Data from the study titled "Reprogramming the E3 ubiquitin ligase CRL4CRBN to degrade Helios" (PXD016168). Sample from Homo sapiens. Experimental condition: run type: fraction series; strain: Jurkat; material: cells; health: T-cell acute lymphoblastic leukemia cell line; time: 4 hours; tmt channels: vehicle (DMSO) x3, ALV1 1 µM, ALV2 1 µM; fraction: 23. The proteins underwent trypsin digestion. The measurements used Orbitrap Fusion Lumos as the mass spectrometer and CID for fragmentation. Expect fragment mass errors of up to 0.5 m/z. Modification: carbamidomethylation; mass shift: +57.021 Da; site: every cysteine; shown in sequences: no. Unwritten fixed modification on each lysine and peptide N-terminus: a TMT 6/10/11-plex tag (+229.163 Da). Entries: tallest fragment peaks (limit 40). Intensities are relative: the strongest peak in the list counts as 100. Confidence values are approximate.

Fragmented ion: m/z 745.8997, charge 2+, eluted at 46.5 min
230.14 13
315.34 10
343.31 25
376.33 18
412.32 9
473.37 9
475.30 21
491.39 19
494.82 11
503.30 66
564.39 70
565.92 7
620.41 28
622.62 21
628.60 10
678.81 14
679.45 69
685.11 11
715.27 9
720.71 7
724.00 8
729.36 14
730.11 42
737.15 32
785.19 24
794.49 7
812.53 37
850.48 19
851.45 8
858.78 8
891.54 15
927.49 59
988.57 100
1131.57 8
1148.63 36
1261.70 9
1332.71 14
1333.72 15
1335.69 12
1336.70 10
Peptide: LCPPDDSTK (0.99)
Mass error: -0.3 ppm | Share of listed intensity explained: 63% | Bonds covered: 6 of 8 | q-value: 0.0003 | Neutral mass: 1489.785 Da | Order taken from the database: P4-D5, S7-T8
Peak labels: 315.34 -> a1, 343.31 -> b1, 376.33 -> y1, 475.30 -> a2, 494.82 -> y7^2, 503.30 -> b2, 564.39 -> y3, 565.92 -> y8-H2O^2, 679.45 -> y4, 737.15 -> precursor-H2O^2, 812.53 -> b5, 891.54 -> y6, 927.49 -> b6, 988.57 -> y7, 1131.57 -> y8-NH3, 1148.63 -> y8